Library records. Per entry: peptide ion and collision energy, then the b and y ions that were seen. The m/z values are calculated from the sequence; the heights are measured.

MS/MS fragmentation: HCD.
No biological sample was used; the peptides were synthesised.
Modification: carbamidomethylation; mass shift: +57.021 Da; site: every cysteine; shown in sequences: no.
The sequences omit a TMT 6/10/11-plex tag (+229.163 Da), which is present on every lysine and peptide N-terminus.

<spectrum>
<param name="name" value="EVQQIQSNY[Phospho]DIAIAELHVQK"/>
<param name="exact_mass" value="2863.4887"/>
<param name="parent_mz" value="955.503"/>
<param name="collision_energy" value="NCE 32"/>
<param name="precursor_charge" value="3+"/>
<masses>359.213 370.734 376.276 427.276 458.281 491.798 504.334 527.316 583.858 586.340 603.403 619.377 675.919 714.398 740.462 827.482 853.546 982.588 1042.573 1053.625 1131.554 1166.709 1237.747 1514.673</masses>
<heights>16 44 91 14 25 14 100 43 16 28 90 18 13 53 86 75 36 34 19 76 15 19 24 22</heights>
<ion>"b1" "y4 2+" "y1" "y5 2+" "b2" "y6 2+" "y2" "y7 2+" "y8 2+" "b3" "y3" "y9 2+" "y10 2+" "b4" "y4" "b5" "y5" "y6" "b7" "y7" "b17 2+" "y8" "y9" "b10"</ion>
</spectrum>

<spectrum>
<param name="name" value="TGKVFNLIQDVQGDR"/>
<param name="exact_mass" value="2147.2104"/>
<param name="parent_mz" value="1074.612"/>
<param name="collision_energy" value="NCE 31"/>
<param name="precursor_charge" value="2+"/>
<masses>175.119 331.218 347.167 475.226 574.294 666.426 689.321 745.497 787.969 817.380 837.503 844.566 901.532 909.507 930.464 987.557 1105.677 1157.591 1304.659 1331.845 1403.728 1574.931 1974.106</masses>
<heights>71 8 11 7 100 7 8 18 22 11 11 16 7 19 11 19 12 9 23 18 16 50 12</heights>
<ion>"y1" "b1" "y3" "y4" "y5" "b8 2+" "y6" "b3" "b10 2+" "y7" "b11 2+" "b4" "b12 2+" "y14 2+" "y8" "b14 2+" "b6" "y10" "y11" "b8" "y12" "b10" "b14"</ion>
</spectrum>

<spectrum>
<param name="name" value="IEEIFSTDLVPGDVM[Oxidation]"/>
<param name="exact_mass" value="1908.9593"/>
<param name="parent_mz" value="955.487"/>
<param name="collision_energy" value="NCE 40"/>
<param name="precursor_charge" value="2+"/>
<masses>166.053 265.122 343.254 380.149 437.170 472.297 534.223 601.339 714.424 861.492 948.524 1049.572 1164.599 1277.683</masses>
<heights>49 34 27 3 4 35 77 100 69 34 10 3 63 8</heights>
<ion>"y1" "y2" "b1" "y3" "y4" "b2" "y5" "b3" "b4" "b5" "b6" "b7" "b8" "b9"</ion>
</spectrum>

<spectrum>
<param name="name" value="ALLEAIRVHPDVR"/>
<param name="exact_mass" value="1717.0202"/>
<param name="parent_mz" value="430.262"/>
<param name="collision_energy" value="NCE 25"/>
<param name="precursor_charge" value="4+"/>
<masses>175.119 243.637 274.187 301.207 354.877 389.214 397.891 411.594 414.291 435.586 439.751 482.287 486.267 496.293 498.824 527.375 531.812 548.358 596.333 616.887 652.875 656.418 727.455</masses>
<heights>4 100 38 7 13 14 4 7 38 3 1 10 19 7 10 20 26 22 29 91 3 10 1</heights>
<ion>"y1" "y4 2+" "y2" "b1" "y9 3+" "y3" "y10 3+" "b9 3+" "b2" "y11 3+" "y7 2+" "b11 3+" "y4" "y8 2+" "b7 2+" "b3" "y9 2+" "b8 2+" "y10 2+" "b9 2+" "y11 2+" "b4" "b5"</ion>
</spectrum>

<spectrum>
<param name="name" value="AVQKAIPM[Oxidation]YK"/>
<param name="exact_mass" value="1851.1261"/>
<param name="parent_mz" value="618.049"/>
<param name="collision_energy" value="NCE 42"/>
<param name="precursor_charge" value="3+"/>
<masses>301.207 376.276 392.217 400.276 443.300 478.818 528.334 535.360 539.339 583.887 783.427 885.592 956.629 1069.713 1476.865</masses>
<heights>31 31 2 22 53 100 17 47 24 1 7 15 9 6 2</heights>
<ion>"b1" "y1" "y4 2+" "b2" "b4 2+" "b5 2+" "b3" "b6 2+" "y2" "b7 2+" "y4" "b4" "b5" "b6" "b9"</ion>
</spectrum>

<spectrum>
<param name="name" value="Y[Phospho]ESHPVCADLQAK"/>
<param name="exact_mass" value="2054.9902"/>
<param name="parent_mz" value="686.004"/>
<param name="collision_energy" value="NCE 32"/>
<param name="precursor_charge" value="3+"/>
<masses>376.276 413.670 447.313 462.197 511.731 517.779 575.371 591.746 602.242 615.839 627.265 684.778 688.456 689.274 741.320 803.482 805.350 826.333 840.868 874.520 1034.550 1133.619 1230.671</masses>
<heights>59 47 67 8 65 9 64 34 10 53 17 100 41 9 24 36 21 73 9 31 56 7 7</heights>
<ion>"y1" "b4 2+" "y2" "b5 2+" "b6 2+" "y7 2+" "y3" "b7 2+" "b2" "y9 2+" "b8 2+" "b9 2+" "y4" "b3" "b10 2+" "y5" "b11 2+" "b4" "b12 2+" "y6" "y7" "y8" "y9"</ion>
</spectrum>

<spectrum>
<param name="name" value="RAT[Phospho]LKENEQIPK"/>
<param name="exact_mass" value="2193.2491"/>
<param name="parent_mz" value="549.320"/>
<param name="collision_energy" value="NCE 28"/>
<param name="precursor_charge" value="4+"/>
<masses>237.168 293.710 319.665 370.226 376.276 413.241 451.255 473.328 494.269 536.955 554.836 574.650 586.413 619.357 714.471 722.432 740.900 778.974 804.929 843.514 861.471 957.557</masses>
<heights>28 1 4 4 7 7 7 100 15 82 2 95 4 1 2 2 1 3 6 1 5 1</heights>
<ion>"y2 2+" "y3 2+" "b3 2+" "b5 3+" "y1" "b6 3+" "b7 3+" "y2" "b8 3+" "b9 3+" "b5 2+" "b10 3+" "y3" "b6 2+" "y4" "y8 2+" "b8 2+" "y9 2+" "b9 2+" "y5" "b10 2+" "y6"</ion>
</spectrum>

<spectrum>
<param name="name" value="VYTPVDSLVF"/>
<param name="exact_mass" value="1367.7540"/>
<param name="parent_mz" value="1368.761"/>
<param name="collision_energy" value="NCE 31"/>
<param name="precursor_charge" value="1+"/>
<masses>329.239 492.302 593.350 690.402 776.419 789.471 877.467 904.498 991.530 1104.614 1203.682</masses>
<heights>36 56 100 2 6 20 1 81 40 37 27</heights>
<ion>"b1" "b2" "b3" "b4" "y7" "b5" "y8" "b6" "b7" "b8" "b9"</ion>
</spectrum>

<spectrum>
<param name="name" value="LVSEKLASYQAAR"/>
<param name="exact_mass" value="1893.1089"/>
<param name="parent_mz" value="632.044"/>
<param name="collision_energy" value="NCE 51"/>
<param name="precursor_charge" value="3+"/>
<masses>175.119 246.156 317.193 343.254 442.323 445.252 508.331 529.355 564.873 600.392 608.315 643.908 658.397 683.388 695.347 766.384 879.468 1015.655</masses>
<heights>100 13 15 93 44 10 49 25 28 23 12 12 28 3 13 19 13 4</heights>
<ion>"y1" "y2" "y3" "b1" "b2" "y4" "b5 2+" "b3" "b6 2+" "b7 2+" "y5" "b8 2+" "b4" "y10 2+" "y6" "y7" "y8" "b5"</ion>
</spectrum>

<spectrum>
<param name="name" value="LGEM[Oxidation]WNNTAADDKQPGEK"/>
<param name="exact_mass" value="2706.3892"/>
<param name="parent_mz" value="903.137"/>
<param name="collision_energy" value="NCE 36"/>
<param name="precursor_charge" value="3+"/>
<masses>343.254 376.276 400.276 505.318 529.318 562.340 572.858 630.372 659.393 676.354 687.885 723.404 758.922 787.451 809.446 862.433 866.468 923.489 960.980 976.476 1016.529 1025.009 1073.536 1090.519 1166.568 1191.567 1259.736 1262.604 1374.763 1445.800 1448.668 1563.695</masses>
<heights>28 35 9 5 28 9 77 46 100 7 9 9 11 11 5 7 7 7 4 4 9 7 4 5 4 2 7 4 5 5 4 4</heights>
<ion>"b1" "y1" "b2" "y2" "b3" "y3" "y6 2+" "y7 2+" "y4" "b4" "y8 2+" "y9 2+" "y10 2+" "y5" "y11 2+" "b5" "y12 2+" "y13 2+" "b13 2+" "b6" "y14 2+" "b14 2+" "b15 2+" "b7" "b17 2+" "b8" "y7" "b9" "y8" "y9" "b11" "b12"</ion>
</spectrum>